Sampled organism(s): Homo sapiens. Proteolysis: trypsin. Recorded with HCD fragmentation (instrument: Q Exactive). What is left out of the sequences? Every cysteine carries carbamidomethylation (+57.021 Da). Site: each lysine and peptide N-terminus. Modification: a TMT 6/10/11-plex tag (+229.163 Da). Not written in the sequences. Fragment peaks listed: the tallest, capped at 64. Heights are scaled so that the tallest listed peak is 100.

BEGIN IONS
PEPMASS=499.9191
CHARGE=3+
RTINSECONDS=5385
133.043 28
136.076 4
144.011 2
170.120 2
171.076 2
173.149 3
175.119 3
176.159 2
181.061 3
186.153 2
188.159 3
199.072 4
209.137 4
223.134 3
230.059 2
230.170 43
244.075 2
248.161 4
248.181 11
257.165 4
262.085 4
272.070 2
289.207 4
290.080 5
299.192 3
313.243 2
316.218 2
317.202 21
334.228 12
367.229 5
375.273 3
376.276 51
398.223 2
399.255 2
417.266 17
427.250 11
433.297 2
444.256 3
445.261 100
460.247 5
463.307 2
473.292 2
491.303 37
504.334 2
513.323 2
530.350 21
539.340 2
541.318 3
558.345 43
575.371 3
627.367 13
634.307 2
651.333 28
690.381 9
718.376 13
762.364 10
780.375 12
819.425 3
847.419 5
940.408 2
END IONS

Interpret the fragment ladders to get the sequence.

The precursor m/z of 499.9191 at charge 3+ translates to a neutral mass of 1496.735 Da.

The y ions, taken from the C-terminus, build up from water plus a proton (19.018):
y1 376.276: +357.258 = K(+229.16)
y2 491.303: +115.027 = D
y3 651.333: +160.030 = C(+57.02)
y4 780.375: +129.042 = E
y5 940.408: +160.033 = C(+57.02)
From the end of the y ladder to the whole peptide (MH+): 557.33 = unidentified residues

From the N-terminus, the b series, with one proton (1.007) as its origin:
b1 317.202: +316.195 = S with the terminal +229.16
b2 445.261: +128.059 = Q
b3 558.345: +113.084 = L/I
b4 718.376: +160.031 = C(+57.02)
b5 847.419: +129.043 = E
Subtract the last b ion from the whole peptide (MH+, less water): 632.31 = unidentified residues

The spectrum is assigned to SQLCECDK, calculated mass 1496.737 Da. The ladders do not distinguish L from I.

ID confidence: almost certain, 99%
Fragment ions:
445.261 b2
376.276 y1
558.345 b3
230.170 cleaved tag
491.303 y2
133.043 immonium C(cam)
651.333 y3
530.350 a3
317.202 b1
417.266 a2
718.376 b4
780.375 y4
427.250 b2-H2O
762.364 y4-H2O
690.381 a4
847.419 b5
290.080 CE internal
289.207 a1
262.085 CE-CO internal
819.425 a5
541.318 b3-NH3
272.070 CE-H2O internal
940.408 y5
473.292 y2-H2O
634.307 y3-NH3